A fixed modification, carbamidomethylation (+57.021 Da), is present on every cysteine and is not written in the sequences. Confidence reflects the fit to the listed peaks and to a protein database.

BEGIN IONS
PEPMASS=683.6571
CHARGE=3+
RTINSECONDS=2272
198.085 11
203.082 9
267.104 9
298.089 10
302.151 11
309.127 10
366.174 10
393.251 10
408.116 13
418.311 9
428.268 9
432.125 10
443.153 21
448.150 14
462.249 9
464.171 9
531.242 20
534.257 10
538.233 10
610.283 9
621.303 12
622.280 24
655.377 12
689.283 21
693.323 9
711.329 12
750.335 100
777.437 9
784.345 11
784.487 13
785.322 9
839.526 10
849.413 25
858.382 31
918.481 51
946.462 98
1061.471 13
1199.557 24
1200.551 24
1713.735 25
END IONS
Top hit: MAVISNDGSIDPVGACVGMR (confidence 0.90)
Calculated monoisotopic mass: 2047.9489 Da | Precursor mass error: +0.3 ppm | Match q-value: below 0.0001
Assignments: 462.249 y4, 622.280 y5, 693.323 y6, 750.335 y7, 849.413 y8, 946.462 y9, 1061.471 y10, 531.242 y10++, 203.082 b2, 302.151 b3, 1200.551 b12, 858.382 b9-NH3

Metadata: In terms of species, the sample is from Caulobacter vibrioides NA1000. For digestion, trypsin was used. These spectra were measured on timsTOF Pro.